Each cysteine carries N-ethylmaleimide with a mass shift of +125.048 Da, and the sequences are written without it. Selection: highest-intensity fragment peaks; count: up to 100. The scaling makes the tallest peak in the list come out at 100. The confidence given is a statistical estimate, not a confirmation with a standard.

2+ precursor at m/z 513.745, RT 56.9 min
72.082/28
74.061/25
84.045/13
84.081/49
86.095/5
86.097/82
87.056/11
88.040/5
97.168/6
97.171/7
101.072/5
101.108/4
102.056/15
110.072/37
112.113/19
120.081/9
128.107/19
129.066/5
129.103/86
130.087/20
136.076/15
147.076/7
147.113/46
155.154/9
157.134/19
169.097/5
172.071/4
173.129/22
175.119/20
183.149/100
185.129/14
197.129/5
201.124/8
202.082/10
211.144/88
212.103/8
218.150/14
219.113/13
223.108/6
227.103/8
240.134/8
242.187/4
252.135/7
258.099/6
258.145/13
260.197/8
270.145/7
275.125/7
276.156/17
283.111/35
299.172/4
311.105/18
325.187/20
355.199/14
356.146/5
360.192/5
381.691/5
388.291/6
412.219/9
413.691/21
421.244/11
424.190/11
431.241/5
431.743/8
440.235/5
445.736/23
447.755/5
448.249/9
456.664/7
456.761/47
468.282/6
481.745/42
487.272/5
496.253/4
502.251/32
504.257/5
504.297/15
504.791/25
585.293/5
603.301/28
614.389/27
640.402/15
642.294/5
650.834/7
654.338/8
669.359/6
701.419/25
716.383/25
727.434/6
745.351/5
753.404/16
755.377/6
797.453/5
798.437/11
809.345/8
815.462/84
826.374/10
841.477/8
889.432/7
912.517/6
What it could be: {"M(ox)YLTPEEK": "confident, 99%"}
Modifications: oxidation on M1 | Matched intensity: 35% | Observed mass: 1025.475 Da | Order taken from the database: M1-Y2, P5-E6
Assignments: 129.103 is y1-H2O | 86.097 is immonium L/I | 84.081 is immonium K-NH3 | 147.113 is y1 | 481.745 is precursor-CH4SO^2 | 283.111 is a2 | 502.251 is y4 | 603.301 is y5 | 716.383 is y6 | 74.061 is immonium T | 130.087 is y1-NH3 | 311.105 is b2 | 276.156 is y2 | 102.056 is immonium E | 136.076 is immonium Y | 84.045 is immonium E-H2O | 258.145 is y2-H2O | 424.190 is b3 | 360.192 is b3-CH4SO | 585.293 is y5-H2O | 356.146 is int(PEE) | 101.108 is immonium K

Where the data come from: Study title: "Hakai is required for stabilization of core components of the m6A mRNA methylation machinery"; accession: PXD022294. The biological material was derived from Drosophila melanogaster. The sample: strain: S2R+; material: cells; genotype: control knockdown (lacZ dsRNA). Proteins were cut into peptides with trypsin. Which instrument and fragmentation? Q Exactive Plus and HCD.